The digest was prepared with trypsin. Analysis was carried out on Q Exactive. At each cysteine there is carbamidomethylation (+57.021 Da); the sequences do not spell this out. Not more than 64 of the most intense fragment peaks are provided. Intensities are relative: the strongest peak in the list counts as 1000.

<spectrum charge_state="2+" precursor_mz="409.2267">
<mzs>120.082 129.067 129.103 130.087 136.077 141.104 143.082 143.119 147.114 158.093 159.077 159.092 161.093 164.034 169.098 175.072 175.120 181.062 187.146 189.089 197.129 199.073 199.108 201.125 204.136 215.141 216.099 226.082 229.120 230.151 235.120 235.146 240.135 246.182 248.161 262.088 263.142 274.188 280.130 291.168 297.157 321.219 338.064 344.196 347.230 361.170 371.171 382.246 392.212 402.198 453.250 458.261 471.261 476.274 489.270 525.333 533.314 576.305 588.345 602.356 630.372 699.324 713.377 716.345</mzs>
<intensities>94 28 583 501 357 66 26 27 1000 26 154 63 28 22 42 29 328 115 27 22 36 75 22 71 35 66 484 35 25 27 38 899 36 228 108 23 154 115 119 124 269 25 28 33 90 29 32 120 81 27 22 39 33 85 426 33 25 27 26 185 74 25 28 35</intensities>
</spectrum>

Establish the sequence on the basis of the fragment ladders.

Precursor m/z = 409.2267, charge = 2+, neutral mass = 816.439 Da.

y series, C-terminal end first, starting from the mass of water plus a proton (19.018):
y1 147.114: +128.096 = K
y2 204.136: +57.022 = G
y3 291.168: +87.032 = S
y4 392.212: +101.044 = T
y5 489.270: +97.058 = P
y6 602.356: +113.086 = L/I
Difference between MH+ and the last y ion: 215.09 = a gap, perhaps N + T, or Q + S

Result: (215.09 Da)LPTSGK, incomplete where a mass is shown. I and L are not distinguished.

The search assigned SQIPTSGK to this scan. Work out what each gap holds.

Gap 215.09 -> SQ (215.091)
The whole peptide comes to 816.434 Da, against 816.439 measured.

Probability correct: 0.98
Fragment assignments:
ion	m/z
y1-H2O	129.103
y1-NH3	130.087
y1	147.114
b2-NH3	199.073
y2	204.136
b2	216.099
y3	291.168
y4	392.212
y5-H2O	471.261
y5	489.270
y6	602.356